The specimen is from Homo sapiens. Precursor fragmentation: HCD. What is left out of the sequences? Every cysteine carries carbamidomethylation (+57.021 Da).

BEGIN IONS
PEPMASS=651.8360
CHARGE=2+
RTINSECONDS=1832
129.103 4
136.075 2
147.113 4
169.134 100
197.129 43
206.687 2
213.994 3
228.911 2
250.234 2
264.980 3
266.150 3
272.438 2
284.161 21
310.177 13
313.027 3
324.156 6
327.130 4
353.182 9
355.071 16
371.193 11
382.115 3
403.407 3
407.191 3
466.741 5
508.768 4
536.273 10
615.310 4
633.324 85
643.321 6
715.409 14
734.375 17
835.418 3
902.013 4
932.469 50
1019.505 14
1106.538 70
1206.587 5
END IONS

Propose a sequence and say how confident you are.
PVSSPTTPPEYK
Assignment confidence: confident, 99%
Close rivals: none found

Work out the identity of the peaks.
y1-H2O (129.10) | immonium Y (136.08) | y1 (147.11) | a2 (169.13) | b2 (197.13) | b3-H2O (266.15) | b3 (284.16) | y2 (310.18) | internal PPE (324.16) | b4-H2O (353.18) | b4 (371.19) | y8++ (466.74) | y4 (536.27) | y5-H2O (615.31) | y5 (633.32) | p-NH3++ (643.32) | y6 (734.38) | y7 (835.42) | y8 (932.47) | y9 (1019.51) | y10 (1106.54)

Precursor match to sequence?
The theoretical value, m/z 651.8324, yields a relative error of +5.5 ppm.